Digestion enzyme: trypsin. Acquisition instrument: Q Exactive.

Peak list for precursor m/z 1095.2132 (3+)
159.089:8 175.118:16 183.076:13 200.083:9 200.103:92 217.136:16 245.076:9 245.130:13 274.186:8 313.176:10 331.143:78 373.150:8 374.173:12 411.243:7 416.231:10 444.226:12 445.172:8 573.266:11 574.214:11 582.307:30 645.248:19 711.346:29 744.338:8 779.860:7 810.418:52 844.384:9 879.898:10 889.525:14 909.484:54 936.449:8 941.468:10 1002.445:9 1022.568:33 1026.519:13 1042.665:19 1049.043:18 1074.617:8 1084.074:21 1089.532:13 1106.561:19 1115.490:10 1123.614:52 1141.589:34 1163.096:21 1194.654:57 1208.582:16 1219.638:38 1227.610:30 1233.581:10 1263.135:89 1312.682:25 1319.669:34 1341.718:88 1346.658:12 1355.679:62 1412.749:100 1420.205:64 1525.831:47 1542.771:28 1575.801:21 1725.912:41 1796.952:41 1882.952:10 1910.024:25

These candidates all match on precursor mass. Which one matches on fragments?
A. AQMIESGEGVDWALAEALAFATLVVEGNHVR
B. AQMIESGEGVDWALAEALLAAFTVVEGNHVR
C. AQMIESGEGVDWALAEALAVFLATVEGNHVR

AQMIESGEGVDWALAEALAFATLVVEGNHVR (A).

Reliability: 0.99
Marked peaks:
immonium W 159.089
y1 175.118
b2-NH3 183.076
b2 200.103
int. MI-CO 217.136
int. MI 245.130
y2 274.186
b3 331.143
int. DWA 373.150
int. MIE 374.173
y3 411.243
a4 416.231
b4 444.226
b5 573.266
y5 582.307
y6 711.346
y7 810.418
y8 909.484
b10 1002.445
y9 1022.568
y20++ 1084.074
p-NH3+++ 1089.532
y10 1123.614
y21++ 1141.589
y11 1194.654
y23++ 1219.638
y25++ 1312.682
y12 1341.718
y13 1412.749
y14 1525.831
y29++ 1542.771
y16 1725.912
y17 1796.952
y18 1910.024